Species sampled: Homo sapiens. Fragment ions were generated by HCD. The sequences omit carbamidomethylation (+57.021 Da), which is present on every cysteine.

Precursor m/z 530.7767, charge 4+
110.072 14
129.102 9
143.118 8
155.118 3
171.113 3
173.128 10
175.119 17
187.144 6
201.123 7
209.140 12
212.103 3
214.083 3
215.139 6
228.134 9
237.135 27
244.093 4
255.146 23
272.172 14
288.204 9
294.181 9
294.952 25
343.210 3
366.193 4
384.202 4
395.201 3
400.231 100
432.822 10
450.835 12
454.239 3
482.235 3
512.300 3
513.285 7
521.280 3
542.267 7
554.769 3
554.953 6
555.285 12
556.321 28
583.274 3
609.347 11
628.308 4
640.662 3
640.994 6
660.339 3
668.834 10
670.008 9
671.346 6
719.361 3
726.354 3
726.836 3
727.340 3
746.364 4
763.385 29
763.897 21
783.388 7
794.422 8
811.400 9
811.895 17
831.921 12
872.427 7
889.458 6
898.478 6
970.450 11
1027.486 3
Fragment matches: 400.231 y4; 763.385 y16(2+); 556.321 y6; 255.146 y2-17; 175.119 y1; 811.895 b17(2+)+i; 272.172 y2; 110.072 imm(H); 831.921 y17(2+); 173.128 a2; 668.834 b14(2+); 811.400 b17(2+); 228.134 internal GLG; 143.118 internal GL-28; 201.123 b2; 640.994 y20(3+)+i; 898.478 y10; 671.346 y7; 554.953 y17(3+); 384.202 y8-17(2+); 171.113 internal GL; 343.210 y3; 640.662 y20(3+); 395.201 internal SGLH
Proposed peptides:
1. LSSGLHGLGREDGGLDGVGAPR, firm, 99%
Molecular formula: C88H146N30O31 | Monoisotopic mass: 2119.0770 Da | Explained intensity: 55% | Precursor neutral mass: 2119.078 Da | Order taken from the database: L1-S2, S3-L5, G7-D12